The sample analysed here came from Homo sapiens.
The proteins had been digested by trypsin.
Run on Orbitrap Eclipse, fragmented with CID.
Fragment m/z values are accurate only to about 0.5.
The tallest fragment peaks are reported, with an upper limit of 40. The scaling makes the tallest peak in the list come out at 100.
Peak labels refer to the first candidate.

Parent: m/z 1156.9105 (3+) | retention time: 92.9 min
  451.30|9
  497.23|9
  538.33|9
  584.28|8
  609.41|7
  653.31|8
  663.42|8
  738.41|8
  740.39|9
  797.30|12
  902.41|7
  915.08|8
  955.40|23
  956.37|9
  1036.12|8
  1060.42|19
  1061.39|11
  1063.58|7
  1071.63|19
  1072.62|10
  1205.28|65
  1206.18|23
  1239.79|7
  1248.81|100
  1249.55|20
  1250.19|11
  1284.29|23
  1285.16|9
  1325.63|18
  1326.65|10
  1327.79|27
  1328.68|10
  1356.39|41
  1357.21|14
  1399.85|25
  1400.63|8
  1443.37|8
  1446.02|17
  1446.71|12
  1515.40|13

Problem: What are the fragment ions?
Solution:
451.30  y1
497.23  b6
538.33  y2
584.28  b7
609.41  y3
653.31  b8-H2O
663.42  y9++
738.41  y4
740.39  b9-H2O
797.30  b10-H2O
902.41  b11
915.08  y13++
955.40  b12-H2O
956.37  b12-H2O isotope
1036.12  y15++
1060.42  b13
1061.39  b13 isotope
1063.58  b23-H2O++
1071.63  y16++
1205.28  y19++
1239.79  y20-H2O++
1248.81  y20++
1284.29  y21++
1325.63  y9
1326.65  y9 isotope
1327.79  y22++ or b16
1356.39  y23++
1399.85  y24++
1443.37  y25++
1515.40  y27++

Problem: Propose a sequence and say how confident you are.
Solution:
1. [+42.0106]-AAAALGSSSGSASPAVAELC[+57.0215]QNTPETFLEASK[+304.2071]: high, 99%